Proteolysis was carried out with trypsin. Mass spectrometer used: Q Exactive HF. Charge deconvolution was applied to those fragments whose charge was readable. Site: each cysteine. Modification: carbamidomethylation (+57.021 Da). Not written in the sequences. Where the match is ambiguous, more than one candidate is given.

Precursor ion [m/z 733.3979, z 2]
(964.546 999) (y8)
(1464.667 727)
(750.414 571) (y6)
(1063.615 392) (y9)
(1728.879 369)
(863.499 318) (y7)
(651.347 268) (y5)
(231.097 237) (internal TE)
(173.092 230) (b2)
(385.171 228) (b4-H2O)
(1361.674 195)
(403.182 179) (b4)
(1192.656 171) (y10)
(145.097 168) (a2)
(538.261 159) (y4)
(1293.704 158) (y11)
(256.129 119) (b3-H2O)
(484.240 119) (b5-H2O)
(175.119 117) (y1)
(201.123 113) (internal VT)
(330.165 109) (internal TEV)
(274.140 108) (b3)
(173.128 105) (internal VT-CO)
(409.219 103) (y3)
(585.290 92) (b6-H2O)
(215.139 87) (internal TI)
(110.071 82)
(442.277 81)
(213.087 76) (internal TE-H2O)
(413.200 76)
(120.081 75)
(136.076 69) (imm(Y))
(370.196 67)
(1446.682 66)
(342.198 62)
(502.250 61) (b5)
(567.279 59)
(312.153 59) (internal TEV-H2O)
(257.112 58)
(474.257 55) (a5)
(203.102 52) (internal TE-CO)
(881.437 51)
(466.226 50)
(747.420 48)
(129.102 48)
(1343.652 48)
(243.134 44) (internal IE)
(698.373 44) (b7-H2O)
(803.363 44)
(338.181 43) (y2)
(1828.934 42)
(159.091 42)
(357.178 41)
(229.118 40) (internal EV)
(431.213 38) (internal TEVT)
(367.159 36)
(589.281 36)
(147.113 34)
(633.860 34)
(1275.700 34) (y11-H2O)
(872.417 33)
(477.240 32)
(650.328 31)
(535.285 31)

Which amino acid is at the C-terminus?
R, arginine.

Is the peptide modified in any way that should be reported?
No, none to report.

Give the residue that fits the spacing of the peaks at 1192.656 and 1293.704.
Spacing 101.048 -> threonine (T), residue mass 101.048.

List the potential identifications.
TATEVTIVIEAYR (very high)

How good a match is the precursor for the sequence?
The computed m/z is 733.3985; the error is therefore -0.8 ppm.

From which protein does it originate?
Aluminum induced protein with YGL and LRDR motifs (At3g22850, Q9LIL3), residues 98 to 110.